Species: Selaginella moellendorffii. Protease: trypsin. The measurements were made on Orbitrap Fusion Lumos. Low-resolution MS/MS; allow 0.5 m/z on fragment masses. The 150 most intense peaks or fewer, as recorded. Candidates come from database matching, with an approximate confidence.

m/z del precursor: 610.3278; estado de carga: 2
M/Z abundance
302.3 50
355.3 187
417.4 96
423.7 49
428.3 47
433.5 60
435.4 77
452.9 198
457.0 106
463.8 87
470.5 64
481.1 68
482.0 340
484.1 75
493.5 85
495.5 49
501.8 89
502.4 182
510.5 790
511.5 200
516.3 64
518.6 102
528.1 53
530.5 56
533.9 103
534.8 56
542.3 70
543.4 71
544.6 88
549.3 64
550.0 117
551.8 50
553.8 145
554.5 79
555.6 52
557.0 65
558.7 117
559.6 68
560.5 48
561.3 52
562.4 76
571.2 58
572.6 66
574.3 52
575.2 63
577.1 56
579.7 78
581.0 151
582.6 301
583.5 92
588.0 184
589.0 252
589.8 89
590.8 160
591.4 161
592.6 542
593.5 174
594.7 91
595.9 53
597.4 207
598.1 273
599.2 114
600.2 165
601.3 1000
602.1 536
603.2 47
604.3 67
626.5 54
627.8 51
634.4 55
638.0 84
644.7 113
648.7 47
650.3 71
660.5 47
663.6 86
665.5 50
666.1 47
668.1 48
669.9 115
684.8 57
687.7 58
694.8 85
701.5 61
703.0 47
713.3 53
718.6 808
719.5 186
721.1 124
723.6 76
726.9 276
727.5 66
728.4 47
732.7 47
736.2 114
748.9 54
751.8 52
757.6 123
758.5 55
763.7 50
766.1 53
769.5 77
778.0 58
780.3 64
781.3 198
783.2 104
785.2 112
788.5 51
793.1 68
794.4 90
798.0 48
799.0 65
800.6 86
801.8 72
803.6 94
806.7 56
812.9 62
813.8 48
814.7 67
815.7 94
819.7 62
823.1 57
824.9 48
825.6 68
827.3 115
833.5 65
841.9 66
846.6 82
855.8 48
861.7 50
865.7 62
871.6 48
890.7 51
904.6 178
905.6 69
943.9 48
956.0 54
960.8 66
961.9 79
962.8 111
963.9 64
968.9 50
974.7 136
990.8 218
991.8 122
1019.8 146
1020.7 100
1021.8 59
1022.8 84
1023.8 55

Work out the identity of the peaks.
| m/z | ion |
|---|---|
| 355.3 | b4 |
| 417.4 | y3-H2O |
| 435.4 | y3 |
| 482.0 | y8++ |
| 502.4 | b5 |
| 510.5 | y9++ |
| 601.3 | p-H2O++ |
| 718.6 | y6 |
| 719.5 | y6 isotope |
| 865.7 | y7 |
| 962.8 | y8 |
| 963.9 | y8 isotope |
| 1019.8 | y9 |
| 1020.7 | y9 isotope |

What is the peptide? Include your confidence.
LSGPFPADFLR
How sure: almost certain, 99%

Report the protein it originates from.
Protein kinase domain-containing protein (SELMODRAFT_119396, D8QPS4), residues 87 to 97.

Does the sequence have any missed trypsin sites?
No site was missed.

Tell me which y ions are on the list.
y3, y6, y7, y8 and y9.

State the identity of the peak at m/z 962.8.
The annotation at m/z 962.8 is y8, which stands for the last 8 residues (PFPADFLR), charge 1+.